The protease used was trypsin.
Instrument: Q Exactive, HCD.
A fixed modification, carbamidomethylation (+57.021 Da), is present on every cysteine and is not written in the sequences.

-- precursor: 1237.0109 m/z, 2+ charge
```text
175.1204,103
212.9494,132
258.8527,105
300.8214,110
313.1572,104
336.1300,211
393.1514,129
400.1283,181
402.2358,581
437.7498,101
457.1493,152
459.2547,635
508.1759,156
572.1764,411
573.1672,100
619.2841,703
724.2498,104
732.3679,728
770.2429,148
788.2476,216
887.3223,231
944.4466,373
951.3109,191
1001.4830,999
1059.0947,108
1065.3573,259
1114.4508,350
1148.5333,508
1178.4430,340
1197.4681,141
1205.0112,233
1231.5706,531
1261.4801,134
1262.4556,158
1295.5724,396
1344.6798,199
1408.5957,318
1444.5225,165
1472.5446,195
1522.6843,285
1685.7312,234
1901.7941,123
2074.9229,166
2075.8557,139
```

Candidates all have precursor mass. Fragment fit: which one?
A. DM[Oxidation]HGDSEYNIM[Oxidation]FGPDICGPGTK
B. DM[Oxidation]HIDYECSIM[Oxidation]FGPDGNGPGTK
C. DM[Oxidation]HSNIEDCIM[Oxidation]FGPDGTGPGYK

A: DM[Oxidation]HGDSEYNIM[Oxidation]FGPDICGPGTK. Match counts for b and y ions: 16 for A, 3 for B and 1 for C.

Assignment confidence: almost certain, 99%
What each peak is:
336.1300  b3-CH4SO+
393.1514  b4-CH4SO+
400.1283  b3+
402.2358  y4+
457.1493  b4+
459.2547  y5+
508.1759  b5-CH4SO+
572.1764  b5+
619.2841  y6+
724.2498  b7-CH4SO+
732.3679  y7+
770.2429  b7-H2O+
788.2476  b7+
944.4466  y9+
951.3109  b8+
1065.3573  b9+
1148.5333  y11+
1178.4430  b10+
1205.0112  p-CH4SO++
1231.5706  y12-CH4SO+
1261.4801  b11-CH4SO+
1295.5724  y12+
1472.5446  b12+
1522.6843  y14+